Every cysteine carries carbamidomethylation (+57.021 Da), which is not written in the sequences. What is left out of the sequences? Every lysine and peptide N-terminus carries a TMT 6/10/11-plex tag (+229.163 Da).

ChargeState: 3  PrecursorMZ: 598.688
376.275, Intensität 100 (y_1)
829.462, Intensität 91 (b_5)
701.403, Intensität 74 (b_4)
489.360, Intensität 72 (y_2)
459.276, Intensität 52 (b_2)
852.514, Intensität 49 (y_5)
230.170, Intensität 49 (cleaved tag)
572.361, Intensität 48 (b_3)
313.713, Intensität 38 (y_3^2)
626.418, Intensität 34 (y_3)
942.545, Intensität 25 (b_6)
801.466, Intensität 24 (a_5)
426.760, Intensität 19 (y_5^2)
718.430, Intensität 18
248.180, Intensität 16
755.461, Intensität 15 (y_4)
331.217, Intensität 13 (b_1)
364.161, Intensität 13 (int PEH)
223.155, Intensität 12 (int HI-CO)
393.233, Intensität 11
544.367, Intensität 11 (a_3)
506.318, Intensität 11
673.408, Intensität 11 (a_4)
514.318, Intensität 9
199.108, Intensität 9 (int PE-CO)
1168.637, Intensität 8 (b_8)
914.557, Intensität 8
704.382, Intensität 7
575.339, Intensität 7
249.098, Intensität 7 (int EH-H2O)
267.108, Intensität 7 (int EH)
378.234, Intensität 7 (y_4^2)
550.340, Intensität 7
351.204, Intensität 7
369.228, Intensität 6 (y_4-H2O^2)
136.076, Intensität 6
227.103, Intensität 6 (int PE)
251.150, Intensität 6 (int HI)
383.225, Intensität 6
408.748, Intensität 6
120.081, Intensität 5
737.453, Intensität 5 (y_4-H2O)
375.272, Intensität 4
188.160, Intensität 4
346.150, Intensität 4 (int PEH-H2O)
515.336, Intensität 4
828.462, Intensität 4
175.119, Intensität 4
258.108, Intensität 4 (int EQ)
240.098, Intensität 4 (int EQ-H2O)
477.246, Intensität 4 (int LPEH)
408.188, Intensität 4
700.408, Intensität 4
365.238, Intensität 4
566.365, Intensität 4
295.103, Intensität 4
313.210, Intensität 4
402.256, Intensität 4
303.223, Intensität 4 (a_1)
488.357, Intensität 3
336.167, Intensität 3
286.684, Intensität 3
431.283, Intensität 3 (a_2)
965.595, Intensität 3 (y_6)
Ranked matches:
1. TQLEQLPEHIK (near certain)
Modifications: only the fixed ones
Elemental formula: C75[13C]8H138N18[15N]2O23
Cleavages seen: 10 of 10
Protein match: Small ribosomal subunit protein uS10m (MRPS10, P82664)
Residues: 175-185
Species: Homo sapiens
Neutral mass: 1793.042 Da
Residues whose order the peaks leave open: none

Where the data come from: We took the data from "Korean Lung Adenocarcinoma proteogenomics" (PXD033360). The sample analysed here came from Homo sapiens. Protease: trypsin. Spectra were acquired by HCD fragmentation; the instrument was Q Exactive.